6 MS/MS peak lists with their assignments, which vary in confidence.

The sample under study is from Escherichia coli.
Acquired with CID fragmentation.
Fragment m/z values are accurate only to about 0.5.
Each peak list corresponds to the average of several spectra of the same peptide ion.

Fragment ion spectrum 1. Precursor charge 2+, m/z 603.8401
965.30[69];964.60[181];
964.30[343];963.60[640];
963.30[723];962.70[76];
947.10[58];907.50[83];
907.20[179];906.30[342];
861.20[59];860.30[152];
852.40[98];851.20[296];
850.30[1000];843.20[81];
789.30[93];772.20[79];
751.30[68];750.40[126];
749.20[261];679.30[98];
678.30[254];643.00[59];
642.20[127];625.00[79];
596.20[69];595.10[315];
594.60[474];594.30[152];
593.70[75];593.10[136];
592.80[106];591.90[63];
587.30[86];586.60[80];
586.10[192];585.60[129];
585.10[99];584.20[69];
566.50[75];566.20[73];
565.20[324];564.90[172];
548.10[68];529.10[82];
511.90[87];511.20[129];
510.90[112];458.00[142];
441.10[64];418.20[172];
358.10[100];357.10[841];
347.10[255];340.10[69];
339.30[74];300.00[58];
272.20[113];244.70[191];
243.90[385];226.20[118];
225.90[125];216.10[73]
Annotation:
347.10: y(3) +SLK
418.20: y(4) +A
565.20: y(5) +F
678.30: y(6) +I
749.20: y(7) +A
850.30: y(8) +T
963.30: y(9) +I
243.90: b(2) +NE
357.10: b(3) +I
458.00: b(4) +T
529.10: b(5) +A
642.20: b(6) +I
789.30: b(7) +F
860.30: b(8) +A
548.10: y(5)-NH3
225.90: b(2)-H2O
441.10: b(4)-NH3
511.20: b(5)-H2O
772.20: b(7)-NH3
843.20: b(8)-NH3
216.10: a(2)
594.60: prec-H2O++
358.10: b(3) iso1
566.20: y(5) iso1
679.30: y(6) iso1
851.20: y(8) iso1
861.20: b(8) iso1
Best hit: NEITAIFASLK
Reliability: secure
Next best: -

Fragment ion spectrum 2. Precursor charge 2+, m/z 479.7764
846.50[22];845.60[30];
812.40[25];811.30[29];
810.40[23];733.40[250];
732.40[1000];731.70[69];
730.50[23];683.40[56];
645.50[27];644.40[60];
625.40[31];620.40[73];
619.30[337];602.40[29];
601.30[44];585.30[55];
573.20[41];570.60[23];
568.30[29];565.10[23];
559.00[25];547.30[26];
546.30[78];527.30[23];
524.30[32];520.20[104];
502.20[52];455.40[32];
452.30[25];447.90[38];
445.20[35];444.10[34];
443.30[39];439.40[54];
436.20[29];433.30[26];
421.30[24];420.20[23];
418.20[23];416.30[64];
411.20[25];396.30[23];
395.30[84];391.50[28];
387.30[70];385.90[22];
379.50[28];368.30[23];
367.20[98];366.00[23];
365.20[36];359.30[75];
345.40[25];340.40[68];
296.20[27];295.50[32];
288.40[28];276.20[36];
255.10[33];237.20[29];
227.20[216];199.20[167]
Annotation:
276.20: y(2) +EK
520.20: y(4) +ED
619.30: y(5) +V
732.40: y(6) +I
227.20: b(2) +LL
439.40: b(4) +IV
568.30: b(5) +E
683.40: b(6) +D
502.20: y(4)-H2O
601.30: y(5)-H2O
421.30: b(4)-H2O
199.20: a(2)
620.40: y(5) iso1
733.40: y(6) iso1
Best hit: LLIVEDEK
Reliability: secure
Next best: -

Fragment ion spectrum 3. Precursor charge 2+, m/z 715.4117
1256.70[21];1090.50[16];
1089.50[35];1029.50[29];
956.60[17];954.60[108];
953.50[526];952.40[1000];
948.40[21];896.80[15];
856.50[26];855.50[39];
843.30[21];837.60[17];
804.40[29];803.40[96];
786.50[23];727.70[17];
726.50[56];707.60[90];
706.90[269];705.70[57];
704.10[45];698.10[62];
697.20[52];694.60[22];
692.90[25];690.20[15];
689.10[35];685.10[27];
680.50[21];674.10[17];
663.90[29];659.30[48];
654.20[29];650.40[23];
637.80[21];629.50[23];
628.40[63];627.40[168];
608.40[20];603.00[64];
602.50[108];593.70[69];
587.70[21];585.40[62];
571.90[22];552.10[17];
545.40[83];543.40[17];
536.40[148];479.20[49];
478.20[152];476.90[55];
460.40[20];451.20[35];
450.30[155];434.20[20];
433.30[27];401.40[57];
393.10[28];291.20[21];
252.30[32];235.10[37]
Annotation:
401.40: y(3) +LIR
627.40: y(5) +PE
726.50: y(6) +V
855.50: y(7) +E
952.40: y(8) +P
476.90: y(8)++
1089.50: y(9) +H
545.40: y(9)++
602.50: y(10)++ +N
478.20: b(4)
803.40: b(7) +PEV
1029.50: b(9) +PE
536.40: y(9)-H2O++
460.40: b(4)-H2O
786.50: b(7)-NH3
450.30: a(4)
479.20: b(4) iso1
628.40: y(5) iso1
804.40: b(7) iso1
856.50: y(7) iso1
953.50: y(8) iso1
1090.50: y(9) iso1
Best hit: LLNHPEVPELIR
Reliability: secure
Next best: -

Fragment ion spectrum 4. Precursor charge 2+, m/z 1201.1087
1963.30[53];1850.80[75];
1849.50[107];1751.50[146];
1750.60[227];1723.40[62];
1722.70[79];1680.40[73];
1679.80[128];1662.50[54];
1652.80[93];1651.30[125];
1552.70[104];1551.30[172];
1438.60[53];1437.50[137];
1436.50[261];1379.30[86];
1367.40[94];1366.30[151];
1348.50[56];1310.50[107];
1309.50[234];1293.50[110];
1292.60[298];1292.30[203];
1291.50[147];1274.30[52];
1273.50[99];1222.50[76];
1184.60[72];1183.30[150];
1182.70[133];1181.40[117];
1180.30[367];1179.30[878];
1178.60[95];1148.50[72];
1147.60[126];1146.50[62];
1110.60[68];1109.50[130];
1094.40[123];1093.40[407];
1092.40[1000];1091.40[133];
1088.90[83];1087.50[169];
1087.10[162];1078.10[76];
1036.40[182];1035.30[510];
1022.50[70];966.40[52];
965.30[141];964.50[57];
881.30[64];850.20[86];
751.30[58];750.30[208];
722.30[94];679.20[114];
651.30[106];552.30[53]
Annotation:
679.20: y(6)
750.30: y(7) +A
881.30: y(8) +M
1035.30: y(10) +PG
1092.40: y(11) +G
1179.30: y(12) +S
1292.30: y(13) +L
1379.30: y(14) +S
1436.50: y(15) +G
1551.30: y(16) +D
1679.80: y(17) +Q
1750.60: y(18) +A
1849.50: y(19) +V
1087.10: y(22)++ +PII
552.30: b(5)
651.30: b(6) +V
722.30: b(7) +A
850.20: b(8) +Q
965.30: b(9) +D
1022.50: b(10) +G
1109.50: b(11) +S
1222.50: b(12) +L
1309.50: b(13) +S
1366.30: b(14) +G
1722.70: b(18)
1662.50: y(17)-NH3
1078.10: y(22)-H2O++
1091.40: b(11)-H2O
1291.50: b(13)-H2O
1348.50: b(14)-H2O
751.30: y(7) iso1
966.40: b(9) iso1
1036.40: y(10) iso1
1093.40: y(11) iso1
1110.60: b(11) iso1
1180.30: y(12) iso1
1310.50: b(13) iso1
1367.40: b(14) iso1
1437.50: y(15) iso1
1751.50: y(18) iso1
Best hit: IDPIIVAQDGSLSGPGMAC(cam)TTVAK
Reliability: secure
Next best: -

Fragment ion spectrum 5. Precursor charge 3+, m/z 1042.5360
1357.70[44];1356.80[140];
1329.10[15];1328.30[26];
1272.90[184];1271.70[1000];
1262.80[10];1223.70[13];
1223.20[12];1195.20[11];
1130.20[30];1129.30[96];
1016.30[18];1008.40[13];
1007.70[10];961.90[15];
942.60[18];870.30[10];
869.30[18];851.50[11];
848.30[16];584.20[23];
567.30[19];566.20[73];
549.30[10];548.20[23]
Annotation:
1129.30: y(22)++
1271.70: y(25)++ +PGM
1328.30: y(26)++ +I
1356.80: y(27)++ +G
584.20: b(7)
548.20: b(12)++
566.20: b(7)-H2O
567.30: b(7)-H2O iso1
Best hit: GSVGIGIPGMPETEDGTLYAANVPAASGKPLR
Reliability: uncertain
Next best: -

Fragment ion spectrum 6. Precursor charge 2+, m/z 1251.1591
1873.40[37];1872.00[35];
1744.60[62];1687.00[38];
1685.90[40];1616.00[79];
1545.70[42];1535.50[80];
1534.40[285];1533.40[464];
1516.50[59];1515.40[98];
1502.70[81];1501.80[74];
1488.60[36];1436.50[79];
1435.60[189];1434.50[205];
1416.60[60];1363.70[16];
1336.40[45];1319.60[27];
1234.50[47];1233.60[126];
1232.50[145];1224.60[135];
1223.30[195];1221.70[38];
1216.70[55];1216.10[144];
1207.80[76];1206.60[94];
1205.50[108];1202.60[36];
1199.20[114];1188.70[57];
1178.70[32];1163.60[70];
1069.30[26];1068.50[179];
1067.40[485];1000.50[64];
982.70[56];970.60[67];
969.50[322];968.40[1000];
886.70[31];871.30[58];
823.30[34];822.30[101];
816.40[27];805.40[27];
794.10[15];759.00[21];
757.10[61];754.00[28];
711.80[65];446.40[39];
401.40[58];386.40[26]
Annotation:
871.30: y(8)
968.40: y(9) +P
1067.40: y(10) +V
1223.30: y(12) +GV
1501.80: y(14) +YD
1685.90: y(16) +AI
1872.00: y(17) +W
816.40: b(8)
1000.50: b(10) +AI
1163.60: b(11) +Y
1434.50: b(14) +DGV
1533.40: b(15) +V
1744.60: b(17) +PN
1205.50: y(12)-H2O
1416.60: b(14)-H2O
1515.40: b(15)-H2O
969.50: y(9) iso1
1068.50: y(10) iso1
1206.60: y(12)-H2O iso1
1435.60: b(14) iso1
1502.70: y(14) iso1
1516.50: b(15)-H2O iso1
1534.40: b(15) iso1
1687.00: y(16) iso1
Best hit: MDAAGLAWAIYDGVVPNPTITVVK
Reliability: probable
Next best: -